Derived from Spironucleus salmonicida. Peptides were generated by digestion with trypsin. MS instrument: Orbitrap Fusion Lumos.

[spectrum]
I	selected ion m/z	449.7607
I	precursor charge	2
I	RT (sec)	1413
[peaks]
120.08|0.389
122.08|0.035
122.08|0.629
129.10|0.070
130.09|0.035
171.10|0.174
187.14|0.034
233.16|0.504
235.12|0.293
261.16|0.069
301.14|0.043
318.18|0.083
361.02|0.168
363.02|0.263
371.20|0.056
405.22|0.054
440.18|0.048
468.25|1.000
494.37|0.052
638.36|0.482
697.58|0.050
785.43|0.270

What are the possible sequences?
LFGIPHSK
Chance of being right: 0.99
Lower-ranked matches: none

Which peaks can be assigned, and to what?
120.08 -> immonium F | 129.10 -> y1-H2O+ | 130.09 -> y1-NH3+ | 233.16 -> a2+ | 235.12 -> PH internal | 261.16 -> b2+ | 318.18 -> b3+ | 371.20 -> y3+ | 405.22 -> GIPH internal | 468.25 -> y4+ | 638.36 -> y6+ | 785.43 -> y7+

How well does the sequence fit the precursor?
That is an error of -0.4 ppm, since the calculated m/z is 449.7609.

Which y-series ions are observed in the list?
y3, y4, y6 and y7.

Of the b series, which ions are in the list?
b2 and b3.